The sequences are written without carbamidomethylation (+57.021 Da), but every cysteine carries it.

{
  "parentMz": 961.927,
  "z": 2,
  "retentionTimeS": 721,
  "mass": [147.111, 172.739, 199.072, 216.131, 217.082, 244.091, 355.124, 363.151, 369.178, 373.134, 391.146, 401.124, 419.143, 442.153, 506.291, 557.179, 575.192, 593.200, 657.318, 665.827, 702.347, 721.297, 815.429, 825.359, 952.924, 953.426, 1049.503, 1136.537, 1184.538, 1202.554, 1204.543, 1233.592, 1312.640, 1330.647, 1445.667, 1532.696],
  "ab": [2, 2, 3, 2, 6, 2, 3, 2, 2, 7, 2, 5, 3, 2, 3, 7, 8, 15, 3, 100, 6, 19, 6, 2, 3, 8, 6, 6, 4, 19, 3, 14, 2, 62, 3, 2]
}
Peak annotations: {"665.827": "y13(2+)", "1330.647": "y13", "593.200": "b6", "1233.592": "y12", "575.192": "b6-H2O", "373.134": "b4-H2O", "217.082": "int. SE", "1049.503": "y10", "1136.537": "y11", "1445.667": "y14", "199.072": "int. SE-H2O", "952.924": "p-H2O(2+)", "657.318": "y13-NH3(2+)", "506.291": "y5", "1532.696": "y15", "244.091": "b3-H2O", "391.146": "b4", "1312.640": "y13-H2O", "369.178": "int. PPSS", "216.131": "int. SK", "363.151": "a4", "147.111": "y1"}
Rank 1: SSSESDPPSSPETEGSSKK 0.90
Modifications: none
Molecular formula: C76H123N21O37
Monoisotopic mass: 1921.8389 Da
Explained intensity: 75%
Bonds covered: 8 of 18
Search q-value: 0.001
Observed mass: 1921.839 Da

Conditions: The sample is from Nasonia vitripennis. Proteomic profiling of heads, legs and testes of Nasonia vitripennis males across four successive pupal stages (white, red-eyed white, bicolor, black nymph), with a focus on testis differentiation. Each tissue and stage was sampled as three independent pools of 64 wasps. The protease used was trypsin. Instrument for these spectra: Q Exactive HF.